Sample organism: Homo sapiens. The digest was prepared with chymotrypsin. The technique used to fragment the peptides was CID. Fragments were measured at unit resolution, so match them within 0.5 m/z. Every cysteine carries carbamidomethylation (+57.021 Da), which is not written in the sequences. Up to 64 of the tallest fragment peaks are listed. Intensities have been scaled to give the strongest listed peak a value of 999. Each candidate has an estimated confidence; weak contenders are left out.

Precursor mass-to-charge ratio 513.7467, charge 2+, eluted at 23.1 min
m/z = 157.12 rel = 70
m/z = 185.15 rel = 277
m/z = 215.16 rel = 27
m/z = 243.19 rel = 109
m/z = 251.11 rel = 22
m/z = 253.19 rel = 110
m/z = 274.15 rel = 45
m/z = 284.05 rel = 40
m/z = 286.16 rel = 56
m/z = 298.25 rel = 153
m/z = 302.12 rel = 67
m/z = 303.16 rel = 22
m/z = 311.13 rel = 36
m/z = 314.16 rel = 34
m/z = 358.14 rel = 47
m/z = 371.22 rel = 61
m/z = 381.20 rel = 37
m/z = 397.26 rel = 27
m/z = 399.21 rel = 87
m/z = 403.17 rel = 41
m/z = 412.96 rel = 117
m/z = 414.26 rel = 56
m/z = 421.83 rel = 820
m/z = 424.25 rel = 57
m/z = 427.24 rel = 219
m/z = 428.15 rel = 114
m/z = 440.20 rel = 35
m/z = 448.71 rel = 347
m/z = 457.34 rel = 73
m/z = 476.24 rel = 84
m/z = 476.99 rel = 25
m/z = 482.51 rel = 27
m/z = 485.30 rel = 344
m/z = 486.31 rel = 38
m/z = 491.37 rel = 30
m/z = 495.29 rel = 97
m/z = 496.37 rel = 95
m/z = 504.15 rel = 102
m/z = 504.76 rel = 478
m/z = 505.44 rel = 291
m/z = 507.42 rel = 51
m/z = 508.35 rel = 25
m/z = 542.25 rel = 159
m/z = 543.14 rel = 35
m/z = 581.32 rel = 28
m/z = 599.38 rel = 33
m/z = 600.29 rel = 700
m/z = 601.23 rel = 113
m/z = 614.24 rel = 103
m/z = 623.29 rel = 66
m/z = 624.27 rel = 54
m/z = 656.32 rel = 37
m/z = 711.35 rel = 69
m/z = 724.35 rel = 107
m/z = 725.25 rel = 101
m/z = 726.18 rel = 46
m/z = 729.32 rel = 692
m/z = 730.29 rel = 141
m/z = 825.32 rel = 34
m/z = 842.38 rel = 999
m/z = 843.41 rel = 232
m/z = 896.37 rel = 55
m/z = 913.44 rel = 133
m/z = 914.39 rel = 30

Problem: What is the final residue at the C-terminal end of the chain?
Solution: It is glycine (G).

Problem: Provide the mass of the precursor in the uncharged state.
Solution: 1025.479 Da [(m/z − 1.00728) × 2].

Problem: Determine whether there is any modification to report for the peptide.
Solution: No.

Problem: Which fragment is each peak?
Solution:
157.12 a2
185.15 b2
243.19 y6++
284.05 y3
298.25 b3
371.22 y4
399.21 a4
421.83 y9++
427.24 b4
457.34 y10++
476.24 b10++
485.30 y6
486.31 y6 iso1
504.76 precursor-H2O++
542.25 b5
543.14 b5 iso1
581.32 b6-H2O
599.38 b6
600.29 y7
601.23 y7 iso1
656.32 b7
711.35 y8-H2O
729.32 y8
730.29 y8 iso1
842.38 y9
843.41 y9 iso1
913.44 y10
914.39 y10 iso1

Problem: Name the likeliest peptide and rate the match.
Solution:
* LALEDGGSAHG (confident)

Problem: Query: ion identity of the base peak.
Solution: Peak m/z 842.38 -> y9: the last 9 residues (LEDGGSAHG), charge 1+.

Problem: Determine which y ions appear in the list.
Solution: y3, y4, y6, y7, y8, y9 and y10.

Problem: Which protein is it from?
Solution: Lysosomal alpha-glucosidase (GAA, P10253), residues 299 to 309.